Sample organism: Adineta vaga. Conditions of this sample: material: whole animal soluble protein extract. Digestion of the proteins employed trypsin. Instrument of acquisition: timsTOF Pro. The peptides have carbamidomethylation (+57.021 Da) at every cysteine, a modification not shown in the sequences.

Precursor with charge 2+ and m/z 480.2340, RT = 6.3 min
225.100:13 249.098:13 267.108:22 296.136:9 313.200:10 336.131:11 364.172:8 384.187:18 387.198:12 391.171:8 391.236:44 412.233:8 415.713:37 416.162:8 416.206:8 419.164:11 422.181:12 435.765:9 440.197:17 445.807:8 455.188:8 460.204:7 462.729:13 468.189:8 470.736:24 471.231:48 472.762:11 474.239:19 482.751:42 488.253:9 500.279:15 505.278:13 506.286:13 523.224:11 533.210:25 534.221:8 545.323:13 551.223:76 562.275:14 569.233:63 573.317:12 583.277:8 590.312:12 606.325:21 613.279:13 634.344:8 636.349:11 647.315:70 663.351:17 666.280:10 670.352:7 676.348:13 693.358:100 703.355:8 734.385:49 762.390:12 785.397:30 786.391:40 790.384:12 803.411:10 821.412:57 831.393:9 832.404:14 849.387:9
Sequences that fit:
1. EHSTNPFK (99%)
Modifications: none
Chemical formula: C42H62N12O14
Monoisotopic mass: 958.4508 Da
Measured neutral mass: 958.453 Da
Peak assignments:
391.236: y3 +PFK
505.278: y4 +N
606.325: y5 +T
693.358: y6 +S
415.713: y7^2 +H
267.108: b2 +EH
455.188: b4 +ST
569.233: b5 +N
666.280: b6 +P
488.253: y4-17
249.098: b2-18
336.131: b3-18
551.223: b5-18
471.231: p-18^2